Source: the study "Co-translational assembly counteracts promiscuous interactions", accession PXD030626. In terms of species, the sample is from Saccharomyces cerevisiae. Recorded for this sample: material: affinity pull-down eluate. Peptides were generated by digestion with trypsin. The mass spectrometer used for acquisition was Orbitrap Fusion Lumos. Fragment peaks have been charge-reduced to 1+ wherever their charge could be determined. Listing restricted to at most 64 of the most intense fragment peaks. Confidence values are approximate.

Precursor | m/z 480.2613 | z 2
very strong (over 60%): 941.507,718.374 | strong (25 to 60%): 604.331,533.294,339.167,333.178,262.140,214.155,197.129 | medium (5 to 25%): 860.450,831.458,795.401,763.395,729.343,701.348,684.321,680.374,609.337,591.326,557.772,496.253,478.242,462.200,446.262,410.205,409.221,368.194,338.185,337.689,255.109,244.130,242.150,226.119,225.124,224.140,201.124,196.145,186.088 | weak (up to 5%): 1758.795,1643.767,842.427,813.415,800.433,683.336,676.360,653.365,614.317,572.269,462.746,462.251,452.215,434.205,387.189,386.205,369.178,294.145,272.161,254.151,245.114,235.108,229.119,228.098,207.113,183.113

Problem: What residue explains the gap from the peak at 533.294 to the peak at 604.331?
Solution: The peaks are 71.037 apart, matching alanine (A) with residue mass 71.037.

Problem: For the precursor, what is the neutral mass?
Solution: 958.508 Da, which is the difference m/z − 1.00728 multiplied by 2.

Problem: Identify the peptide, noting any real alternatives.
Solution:
1) QLNASLADK (prob. 99%)

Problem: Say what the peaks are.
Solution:
SL-H2O internal	183.113
NA internal	186.088
SL internal	201.124
a2	214.155
b2-H2O	224.140
b2-NH3	225.124
b2	242.150
y2-H2O	244.130
y2-NH3	245.114
ASL-H2O internal	254.151
y2	262.140
ASL internal	272.161
y3	333.178
b3-H2O	338.185
b3-NH3	339.167
LNAS internal	386.205
SLAD internal	387.189
b4-H2O	409.221
b4-NH3	410.205
y4	446.262
b5-H2O	496.253
y5	533.294
y6	604.331
b6-H2O	609.337
b7-H2O	680.374
y7-NH3	701.348
y7	718.374
b8-H2O	795.401
b8	813.415
y8	831.458

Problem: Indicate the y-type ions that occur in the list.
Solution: y2, y3, y4, y5, y6, y7 and y8.